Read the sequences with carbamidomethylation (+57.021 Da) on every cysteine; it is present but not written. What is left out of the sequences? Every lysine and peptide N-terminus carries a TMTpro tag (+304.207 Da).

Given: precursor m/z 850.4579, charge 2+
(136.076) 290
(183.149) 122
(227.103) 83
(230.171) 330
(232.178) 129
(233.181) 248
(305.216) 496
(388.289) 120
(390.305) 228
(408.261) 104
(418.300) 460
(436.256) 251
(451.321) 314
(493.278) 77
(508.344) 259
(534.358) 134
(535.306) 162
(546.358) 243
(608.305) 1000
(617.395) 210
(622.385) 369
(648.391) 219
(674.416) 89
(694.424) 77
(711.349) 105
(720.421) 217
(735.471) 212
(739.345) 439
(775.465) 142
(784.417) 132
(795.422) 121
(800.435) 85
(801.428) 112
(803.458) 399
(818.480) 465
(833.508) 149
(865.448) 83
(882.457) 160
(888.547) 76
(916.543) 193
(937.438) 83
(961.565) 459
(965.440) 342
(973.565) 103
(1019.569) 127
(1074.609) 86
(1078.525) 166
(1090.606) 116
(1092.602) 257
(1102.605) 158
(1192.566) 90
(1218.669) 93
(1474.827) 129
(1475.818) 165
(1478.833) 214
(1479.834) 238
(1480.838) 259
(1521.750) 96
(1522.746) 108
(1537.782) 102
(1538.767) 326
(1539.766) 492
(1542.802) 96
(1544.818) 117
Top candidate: MGDMPEINGK (0.99)
Modified residues: only the fixed ones | Bond coverage: 8 of 9 | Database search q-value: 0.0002 | Protein's organism: Homo sapiens | Neutral mass: 1698.901 Da | Stretches of unproven order: P5-E6
Assigned peaks:
- b3, 608.305
- tag ion, 305.216
- y6, 961.565
- b4, 739.345
- y3, 622.385
- b6, 965.440
- y1, 451.321
- y2, 508.344
- y7, 1092.602
- b1, 436.256
- y4, 735.471
- b7, 1078.525
- a4, 711.349
- a1, 408.261
- b8, 1192.566
- b2, 493.278

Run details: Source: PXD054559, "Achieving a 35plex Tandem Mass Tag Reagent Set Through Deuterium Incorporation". Sampled organism(s): Homo sapiens. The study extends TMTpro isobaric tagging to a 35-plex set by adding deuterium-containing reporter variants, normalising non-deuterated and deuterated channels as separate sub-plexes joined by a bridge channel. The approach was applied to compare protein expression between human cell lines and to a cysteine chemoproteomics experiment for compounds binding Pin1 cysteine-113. Conditions of this sample: material: cells. Protein digestion was performed with trypsin. Method used for fragmentation: HCD.